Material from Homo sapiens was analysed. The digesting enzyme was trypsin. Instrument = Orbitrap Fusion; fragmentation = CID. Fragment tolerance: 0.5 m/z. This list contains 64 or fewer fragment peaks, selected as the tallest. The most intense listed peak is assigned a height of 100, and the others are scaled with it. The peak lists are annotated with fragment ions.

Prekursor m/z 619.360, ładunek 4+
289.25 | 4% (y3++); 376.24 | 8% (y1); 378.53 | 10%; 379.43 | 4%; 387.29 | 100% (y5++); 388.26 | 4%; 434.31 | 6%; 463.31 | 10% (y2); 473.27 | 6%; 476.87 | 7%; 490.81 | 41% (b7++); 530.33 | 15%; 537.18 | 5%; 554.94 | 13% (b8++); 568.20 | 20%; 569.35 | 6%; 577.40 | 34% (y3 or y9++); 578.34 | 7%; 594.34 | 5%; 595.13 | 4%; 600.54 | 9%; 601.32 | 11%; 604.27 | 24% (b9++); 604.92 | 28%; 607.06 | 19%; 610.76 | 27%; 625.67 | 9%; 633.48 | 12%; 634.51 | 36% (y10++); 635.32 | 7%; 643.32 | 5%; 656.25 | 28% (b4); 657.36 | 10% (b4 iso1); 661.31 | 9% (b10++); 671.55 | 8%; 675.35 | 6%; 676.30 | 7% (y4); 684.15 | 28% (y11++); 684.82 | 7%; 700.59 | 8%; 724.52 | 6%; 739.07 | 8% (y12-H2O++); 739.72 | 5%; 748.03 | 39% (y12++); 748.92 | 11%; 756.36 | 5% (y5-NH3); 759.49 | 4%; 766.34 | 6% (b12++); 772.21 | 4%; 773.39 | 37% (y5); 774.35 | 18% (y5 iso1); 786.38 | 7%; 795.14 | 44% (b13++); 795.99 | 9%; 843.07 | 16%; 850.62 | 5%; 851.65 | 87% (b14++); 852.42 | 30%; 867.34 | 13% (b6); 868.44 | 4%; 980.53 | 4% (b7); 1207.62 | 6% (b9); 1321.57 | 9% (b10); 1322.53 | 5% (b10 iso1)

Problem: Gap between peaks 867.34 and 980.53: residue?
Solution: A difference of 113.19 is observed; it matches leucine or isoleucine (L/I), residue mass 113.08.

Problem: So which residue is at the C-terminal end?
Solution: Lysine, written K.

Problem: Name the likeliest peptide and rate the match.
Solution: [+229.1629]-APEEPNIQVNPLGIPVNSK[+229.1629]
Estimated confidence: 90%
Next best: none

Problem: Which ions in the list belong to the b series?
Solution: b4, b6, b7, b8, b9, b10, b12, b13 and b14.